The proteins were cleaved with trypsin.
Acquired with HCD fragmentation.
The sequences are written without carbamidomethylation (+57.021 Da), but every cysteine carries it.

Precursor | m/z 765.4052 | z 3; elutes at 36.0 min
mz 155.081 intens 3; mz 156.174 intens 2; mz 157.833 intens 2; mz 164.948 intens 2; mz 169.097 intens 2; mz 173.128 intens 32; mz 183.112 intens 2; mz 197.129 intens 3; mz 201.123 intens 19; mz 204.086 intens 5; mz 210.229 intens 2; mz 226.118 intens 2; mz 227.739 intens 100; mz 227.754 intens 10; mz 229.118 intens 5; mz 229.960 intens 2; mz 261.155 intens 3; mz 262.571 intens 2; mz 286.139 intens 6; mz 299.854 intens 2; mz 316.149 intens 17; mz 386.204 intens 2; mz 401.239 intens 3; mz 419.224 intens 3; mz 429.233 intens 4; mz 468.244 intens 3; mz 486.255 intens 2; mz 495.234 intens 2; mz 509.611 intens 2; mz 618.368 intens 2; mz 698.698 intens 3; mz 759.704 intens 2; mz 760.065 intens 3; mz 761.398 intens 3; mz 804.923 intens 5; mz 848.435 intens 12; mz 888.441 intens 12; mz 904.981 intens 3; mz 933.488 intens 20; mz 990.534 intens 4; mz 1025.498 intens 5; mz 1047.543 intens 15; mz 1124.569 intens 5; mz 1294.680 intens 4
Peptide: TVDLGLSSNIAVVHPSLGDSANK
Posterior probability: 0.99
Modified residues: none; Share of listed intensity explained: 55%
Identified fragments: a2 at 173.128 | y19^2 at 933.488 | b2 at 201.123 | b3 at 316.149 | y21^2 at 1047.543 | y17^2 at 848.435 | y9 at 888.441 | int DLG at 286.139 | y16^2 at 804.923 | y10 at 1025.498 | int DL at 229.118 | y11 at 1124.569 | b4 at 429.233 | y13 at 1294.680 | a4 at 401.239 | y21^3 at 698.698 | y4 at 419.224 | y2 at 261.155 | y18^2 at 904.981 | b5-H2O at 468.244 | y15^2 at 761.398 | b2-H2O at 183.112 | b5 at 486.255 | int SNIA at 386.204